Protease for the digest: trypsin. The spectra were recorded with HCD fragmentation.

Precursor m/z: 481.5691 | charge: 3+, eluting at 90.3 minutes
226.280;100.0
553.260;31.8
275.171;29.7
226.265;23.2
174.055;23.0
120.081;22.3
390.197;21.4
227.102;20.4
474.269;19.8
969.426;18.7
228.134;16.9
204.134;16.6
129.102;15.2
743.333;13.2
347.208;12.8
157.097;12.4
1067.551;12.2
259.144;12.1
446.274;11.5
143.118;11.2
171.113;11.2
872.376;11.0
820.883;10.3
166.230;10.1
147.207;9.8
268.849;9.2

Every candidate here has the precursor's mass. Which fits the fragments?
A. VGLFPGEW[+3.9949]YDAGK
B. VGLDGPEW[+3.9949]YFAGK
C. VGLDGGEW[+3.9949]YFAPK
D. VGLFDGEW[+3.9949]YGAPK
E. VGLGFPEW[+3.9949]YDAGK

Selected: E, VGLGFPEW[+3.9949]YDAGK.

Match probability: 90%
Fragment annotation: y5+ (553.260) | y3+ (275.171) | imm(F) (120.081) | y4+ (390.197) | int. PE (227.102) | b5+ (474.269) | y8+ (969.426) | int. GLG (228.134) | y2+ (204.134) | a2+ (129.102) | y6+ (743.333) | b2+ (157.097) | a5+ (446.274) | int. GL-CO (143.118) | int. GL (171.113) | y7+ (872.376)